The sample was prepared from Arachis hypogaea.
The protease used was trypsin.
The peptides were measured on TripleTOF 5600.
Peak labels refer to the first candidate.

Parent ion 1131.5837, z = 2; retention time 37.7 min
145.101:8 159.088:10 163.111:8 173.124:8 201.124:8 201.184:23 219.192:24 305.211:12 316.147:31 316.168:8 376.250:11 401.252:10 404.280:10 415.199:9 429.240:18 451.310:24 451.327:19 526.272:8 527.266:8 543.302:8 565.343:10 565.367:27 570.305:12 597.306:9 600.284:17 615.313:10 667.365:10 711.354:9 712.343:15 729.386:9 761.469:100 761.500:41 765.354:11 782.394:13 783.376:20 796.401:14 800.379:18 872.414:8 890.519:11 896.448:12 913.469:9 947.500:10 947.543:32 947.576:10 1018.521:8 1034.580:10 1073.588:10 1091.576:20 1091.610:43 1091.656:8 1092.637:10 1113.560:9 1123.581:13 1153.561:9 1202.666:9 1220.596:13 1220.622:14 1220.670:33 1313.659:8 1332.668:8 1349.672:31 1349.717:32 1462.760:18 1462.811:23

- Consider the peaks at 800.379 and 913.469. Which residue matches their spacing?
  With a residue mass of 113.084, leucine or isoleucine (L/I) matches the gap of 113.090.

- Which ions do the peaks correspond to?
  y4 (761.469); y8 (1091.610); y6 (947.543); b3 (316.147); y10 (1349.672); y2 (565.367); y1 (451.310); b7-NH3 (783.376); y11 (1462.760); b7 (800.379); b4 (429.240); b6-NH3 (712.343); y9 (1220.622); b7-H2O (782.394); cleaved tag (305.211); b8-NH3 (896.448); y5 (890.519); imm(W) (159.088); y8-H2O (1073.588); y7 (1034.580); b5 (615.313); b5-H2O (597.306); b10-H2O (1153.561); b6-H2O (711.354); b8 (913.469); a2 (173.124); y10-NH3 (1332.668); b2 (201.124)

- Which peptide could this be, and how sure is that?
  TVDLWNALEEGSGEPVNK(+304.21)
Probability correct: 0.99
Alternatives: n/a

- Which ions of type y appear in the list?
  y1, y2, y4, y5, y6, y7, y8, y9, y10 and y11.

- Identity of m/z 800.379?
  Ion b7 is the peak at m/z 800.379: the first 7 residues (TVDLWNA), charge 1+.

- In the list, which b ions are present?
  b2, b3, b4, b5, b7 and b8.